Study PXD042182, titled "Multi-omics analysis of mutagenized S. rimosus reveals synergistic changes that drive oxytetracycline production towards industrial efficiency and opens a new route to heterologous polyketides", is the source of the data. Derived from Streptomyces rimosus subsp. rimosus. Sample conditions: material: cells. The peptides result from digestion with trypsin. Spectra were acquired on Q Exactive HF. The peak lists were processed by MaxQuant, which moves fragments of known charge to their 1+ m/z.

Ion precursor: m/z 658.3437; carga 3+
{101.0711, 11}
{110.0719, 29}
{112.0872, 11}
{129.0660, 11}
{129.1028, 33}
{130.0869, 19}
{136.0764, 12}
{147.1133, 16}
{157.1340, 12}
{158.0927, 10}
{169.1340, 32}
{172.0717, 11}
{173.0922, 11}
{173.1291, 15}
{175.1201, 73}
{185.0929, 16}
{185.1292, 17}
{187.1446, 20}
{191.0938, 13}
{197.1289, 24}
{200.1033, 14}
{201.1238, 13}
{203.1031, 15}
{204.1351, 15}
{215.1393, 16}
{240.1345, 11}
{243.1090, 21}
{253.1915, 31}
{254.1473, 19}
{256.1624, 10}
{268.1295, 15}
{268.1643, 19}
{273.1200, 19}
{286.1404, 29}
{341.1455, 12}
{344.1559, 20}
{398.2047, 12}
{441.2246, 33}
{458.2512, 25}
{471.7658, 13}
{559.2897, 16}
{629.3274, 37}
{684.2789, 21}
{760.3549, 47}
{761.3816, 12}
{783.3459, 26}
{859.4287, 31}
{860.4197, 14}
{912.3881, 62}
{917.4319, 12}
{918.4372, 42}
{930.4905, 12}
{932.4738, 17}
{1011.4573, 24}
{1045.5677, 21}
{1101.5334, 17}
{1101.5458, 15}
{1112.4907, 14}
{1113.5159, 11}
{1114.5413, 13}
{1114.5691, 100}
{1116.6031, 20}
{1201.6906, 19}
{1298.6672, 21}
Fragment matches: 129.10 (y1-H2O); 110.07 (Imm-H); 243.11 (b3); 130.09 (y1-NH3); 147.11 (y1); 204.14 (y2); 101.07 (a2); 129.07 (b2)
Likeliest peptide: AGNEGPTVSHGTIHNIAIGK
Estimated confidence: 60%